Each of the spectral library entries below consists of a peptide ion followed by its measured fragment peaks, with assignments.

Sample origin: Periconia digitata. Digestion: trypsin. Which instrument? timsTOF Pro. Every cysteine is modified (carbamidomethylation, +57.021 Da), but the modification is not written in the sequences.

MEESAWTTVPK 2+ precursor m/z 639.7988
215.135	46	?
233.089	59	a2
261.086	113	b2
343.227	49	y3
375.217	59	?
390.132	154	b3
446.254	53	?
459.153	51	b4-H2O
477.163	62	b4
487.294	70	?
509.235	47	?
509.747	66	?
517.248	43	?
520.203	72	a5
523.267	81	?
529.232	46	?
545.319	280	y5
547.252	73	?
548.195	70	b5
563.286	55	?
589.271	50	?
593.290	52	?
610.299	93	?
616.809	82	?
628.302	89	?
631.295	157	precursor-NH3^2
648.314	114	?
649.322	225	?
659.296	45	?
713.378	78	?
717.273	73	?
719.351	120	?
720.354	246	?
731.401	637	y6
734.278	71	b6
739.319	50	?
757.345	58	?
802.433	327	y7
833.394	160	?
835.400	313	?
868.386	62	?
886.396	111	?
887.539	43	?
888.402	49	?
889.471	778	y8
901.367	50	?
903.415	293	?
905.412	101	?
920.430	161	?
921.429	999	?
932.399	59	?
999.415	53	?
1000.503	128	y9-H2O
1017.435	78	b9-H2O
1018.515	979	y9
1033.512	44	?
1034.507	399	?
1035.521	729	?
1147.560	348	y10
1223.628	111	?
1242.602	226	?
1259.614	290	?
1277.634	669	?
1279.596	338	?
ID confidence: 99%

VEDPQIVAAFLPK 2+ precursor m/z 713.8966
339.197	19	?
341.140	46	internal DPQ
342.160	14	?
344.141	44	b3
370.295	16	?
411.276	18	?
458.220	30	?
466.255	21	?
470.181	23	internal EDPQ
484.294	17	?
494.804	21	?
502.301	36	?
504.309	30	y4
509.321	20	?
532.291	17	?
534.310	26	?
535.202	16	?
543.332	18	?
548.242	14	?
553.296	14	?
569.253	66	b5
575.347	54	y5
580.346	15	?
585.293	21	?
615.366	36	?
621.280	18	?
624.340	20	?
637.336	18	?
646.387	127	y6
657.317	15	?
662.379	15	?
665.359	20	?
666.243	35	?
669.855	14	?
677.359	28	?
682.334	82	b6
691.288	20	?
695.872	32	?
704.890	54	precursor-H2O^2
718.417	14	?
745.455	358	y7
760.434	14	?
765.345	16	?
781.408	59	b7
806.393	17	?
842.449	43	?
852.417	36	?
858.541	233	y8
875.524	26	?
909.430	15	?
911.464	28	?
925.414	19	?
933.456	21	?
973.535	34	?
986.593	90	y9
1070.571	52	b10
1083.656	999	y10
1111.538	19	?
1167.466	15	?
1184.670	18	?
1198.679	307	y11
1242.654	100	?
1426.793	194	?
2397.585	20	?
ID confidence: 99%

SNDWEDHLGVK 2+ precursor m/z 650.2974
201.078	13	?
261.107	11	?
289.108	12	?
317.109	16	b3
370.144	12	?
458.164	15	?
492.246	46	y8^2
525.228	11	?
537.284	15	?
549.734	22	?
550.289	19	?
550.769	39	?
553.342	11	y5
566.290	14	?
568.270	14	?
597.781	17	y10-H2O^2
606.778	21	y10^2
607.282	37	?
621.284	12	?
631.806	15	?
633.247	16	?
641.292	14	precursor-H2O^2
646.386	20	?
653.299	13	?
655.273	23	?
668.370	70	y6
670.332	22	?
681.297	19	?
683.241	22	?
686.334	15	?
759.479	35	?
779.272	13	?
779.394	11	y7-H2O
797.408	104	y7
868.283	14	?
888.516	20	?
897.495	12	?
967.385	15	?
983.492	76	y8
985.561	123	?
997.410	14	b8
1018.392	24	?
1032.460	12	?
1054.417	22	b9
1098.532	82	y9
1153.495	14	b10
1177.507	35	?
1222.522	43	?
1263.500	41	?
1282.579	89	?
1283.582	92	?
1299.575	999	?
1301.596	120	?
ID confidence: 99%

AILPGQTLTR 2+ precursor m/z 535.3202
490.294	23	y4
517.267	11	?
526.254	24	?
531.311	11	?
595.214	10	?
618.351	19	y5
657.361	43	y6-H2O
665.303	11	?
675.371	125	y6
694.289	37	?
729.369	19	?
747.354	13	?
755.400	22	y7-NH3
772.427	999	y7
793.355	11	?
827.456	28	?
854.402	29	?
885.514	222	y8
924.412	11	?
937.395	14	?
955.414	14	?
1050.497	62	?
1054.458	14	?
1068.507	216	?
ID confidence: 99%